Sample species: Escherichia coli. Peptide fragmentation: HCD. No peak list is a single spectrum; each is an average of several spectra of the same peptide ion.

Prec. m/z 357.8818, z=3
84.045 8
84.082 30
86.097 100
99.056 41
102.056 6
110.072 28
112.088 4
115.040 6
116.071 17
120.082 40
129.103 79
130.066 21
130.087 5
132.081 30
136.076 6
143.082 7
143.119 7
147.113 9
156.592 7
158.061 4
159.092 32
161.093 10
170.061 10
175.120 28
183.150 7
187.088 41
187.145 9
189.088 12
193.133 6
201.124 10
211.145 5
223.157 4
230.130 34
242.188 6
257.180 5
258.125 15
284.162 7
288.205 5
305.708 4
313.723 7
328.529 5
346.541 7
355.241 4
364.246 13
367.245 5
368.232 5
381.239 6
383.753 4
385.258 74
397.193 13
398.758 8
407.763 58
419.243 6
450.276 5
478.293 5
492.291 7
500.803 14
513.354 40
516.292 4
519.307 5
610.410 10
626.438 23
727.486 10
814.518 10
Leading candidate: AWSTIKPIR
Reliability: very strong, 99%
Modified residues: none | Molecular formula: C50H82N14O12 | Calculated monoisotopic mass: 1070.6237 Da | Source protein: Lipopolysaccharide assembly protein B (lapB, P0AB58) | Location: 376-384 | Organism: Escherichia coli
Peak assignments:
84.082  K-NH3 immonium
86.097  L/I immonium
112.088  R-NH3 immonium
159.092  W immonium
161.093  int(ST-CO)
175.120  y1
183.150  int(PI-CO)
189.088  int(ST)
193.133  y3(2+)
211.145  int(PI)
230.130  a2
242.188  int(IK)
257.180  y4(2+)
258.125  b2
288.205  y2
313.723  y5(2+)
355.241  y6-H2O(2+)
364.246  y6(2+)
367.245  y3-H2O
368.232  y3-NH3
385.258  y3
398.758  y7-H2O(2+)
407.763  y7(2+)
492.291  y8-NH3(2+)
500.803  y8(2+)
513.354  y4
626.438  y5
727.486  y6
814.518  y7